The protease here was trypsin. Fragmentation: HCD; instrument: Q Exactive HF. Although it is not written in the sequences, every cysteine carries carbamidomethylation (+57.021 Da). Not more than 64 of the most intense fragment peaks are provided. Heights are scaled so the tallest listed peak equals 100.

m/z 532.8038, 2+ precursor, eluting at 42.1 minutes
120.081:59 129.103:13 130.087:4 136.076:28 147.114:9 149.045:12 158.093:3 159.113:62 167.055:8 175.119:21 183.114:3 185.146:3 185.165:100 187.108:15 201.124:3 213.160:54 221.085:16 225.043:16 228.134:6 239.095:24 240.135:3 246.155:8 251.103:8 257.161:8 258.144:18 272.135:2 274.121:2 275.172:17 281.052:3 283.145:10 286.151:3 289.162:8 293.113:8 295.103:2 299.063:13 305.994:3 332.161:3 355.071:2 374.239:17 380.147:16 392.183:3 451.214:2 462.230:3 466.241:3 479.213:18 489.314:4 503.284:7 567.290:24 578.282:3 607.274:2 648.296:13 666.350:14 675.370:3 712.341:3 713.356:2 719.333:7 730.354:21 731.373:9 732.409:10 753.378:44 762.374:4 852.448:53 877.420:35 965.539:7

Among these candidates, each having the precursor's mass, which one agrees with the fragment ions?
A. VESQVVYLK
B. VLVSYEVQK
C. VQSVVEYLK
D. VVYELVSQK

Option: B; peptide: VLVSYEVQK.

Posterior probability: 99%
Peak labels:
y1-H2O	129.103
y1-NH3	130.087
imm(Y)	136.076
y1	147.114
internal-VS-CO	159.113
a2	185.165
internal-VS	187.108
b2	213.160
internal-VQ	228.134
internal-SY	251.103
y2-H2O	257.161
y2-NH3	258.144
y2	275.172
internal-YE	293.113
y3	374.239
internal-SYE	380.147
internal-YEV	392.183
internal-VSYE	479.213
y4	503.284
y5	666.350
y6	753.378
y7	852.448
y8	965.539